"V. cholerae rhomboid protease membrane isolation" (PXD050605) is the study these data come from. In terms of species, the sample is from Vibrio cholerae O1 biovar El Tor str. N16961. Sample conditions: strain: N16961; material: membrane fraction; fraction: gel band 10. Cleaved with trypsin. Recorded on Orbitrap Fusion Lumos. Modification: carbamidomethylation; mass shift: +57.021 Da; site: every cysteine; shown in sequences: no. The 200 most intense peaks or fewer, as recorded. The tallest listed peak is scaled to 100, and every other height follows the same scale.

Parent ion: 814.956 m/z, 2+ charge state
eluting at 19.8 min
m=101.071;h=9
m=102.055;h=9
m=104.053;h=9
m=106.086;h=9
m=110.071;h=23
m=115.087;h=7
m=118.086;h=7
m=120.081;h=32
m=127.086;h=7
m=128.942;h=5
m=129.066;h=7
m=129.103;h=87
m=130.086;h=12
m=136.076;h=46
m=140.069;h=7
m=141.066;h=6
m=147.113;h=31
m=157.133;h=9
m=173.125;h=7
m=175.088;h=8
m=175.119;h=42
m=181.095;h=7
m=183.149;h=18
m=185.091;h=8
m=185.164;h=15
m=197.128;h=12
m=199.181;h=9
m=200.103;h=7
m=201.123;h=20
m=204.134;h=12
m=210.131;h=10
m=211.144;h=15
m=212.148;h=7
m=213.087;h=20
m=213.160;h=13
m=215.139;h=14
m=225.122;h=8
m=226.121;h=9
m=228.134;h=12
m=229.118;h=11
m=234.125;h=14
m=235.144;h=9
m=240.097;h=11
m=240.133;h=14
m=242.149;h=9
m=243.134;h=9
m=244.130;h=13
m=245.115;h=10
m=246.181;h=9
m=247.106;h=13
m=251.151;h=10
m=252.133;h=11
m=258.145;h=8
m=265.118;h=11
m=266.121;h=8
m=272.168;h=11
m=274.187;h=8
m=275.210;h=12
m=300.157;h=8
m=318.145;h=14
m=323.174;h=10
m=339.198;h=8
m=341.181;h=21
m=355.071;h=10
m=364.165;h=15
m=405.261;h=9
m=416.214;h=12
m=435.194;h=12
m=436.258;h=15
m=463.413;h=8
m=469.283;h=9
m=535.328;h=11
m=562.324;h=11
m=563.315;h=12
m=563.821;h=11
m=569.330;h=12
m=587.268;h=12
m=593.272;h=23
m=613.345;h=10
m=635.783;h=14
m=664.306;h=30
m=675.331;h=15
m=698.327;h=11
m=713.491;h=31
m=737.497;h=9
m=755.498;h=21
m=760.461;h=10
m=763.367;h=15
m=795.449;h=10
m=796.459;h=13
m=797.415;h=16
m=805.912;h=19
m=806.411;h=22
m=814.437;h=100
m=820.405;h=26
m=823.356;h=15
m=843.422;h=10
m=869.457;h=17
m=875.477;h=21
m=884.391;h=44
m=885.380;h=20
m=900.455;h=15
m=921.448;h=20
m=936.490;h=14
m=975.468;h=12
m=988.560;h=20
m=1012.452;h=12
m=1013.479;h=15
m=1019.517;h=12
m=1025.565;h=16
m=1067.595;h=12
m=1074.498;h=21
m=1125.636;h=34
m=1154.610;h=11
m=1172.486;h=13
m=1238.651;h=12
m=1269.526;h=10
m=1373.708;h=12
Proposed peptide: AAITFHLDVVSAEKK, probability 95%
Elemental formula: C74H121N19O22
Monoisotopic mass: 1627.8934 Da
Explained intensity: 22%
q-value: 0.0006
What each peak is: 129.103 -> y1-H2O | 1125.636 -> y10 | 120.081 -> immonium F | 147.113 -> y1 | 110.071 -> immonium H | 875.477 -> y8 | 988.560 -> y9 | 869.457 -> b8 | 130.086 -> y1-NH3 | 1067.595 -> b10 | 275.210 -> y2 | 563.315 -> y10^2 | 562.324 -> y5 | 563.821 -> y10^2 isotope | 1154.610 -> b11 | 613.345 -> b12^2 | 760.461 -> y7 | 102.055 -> immonium E | 339.198 -> b4-H2O | 115.087 -> a2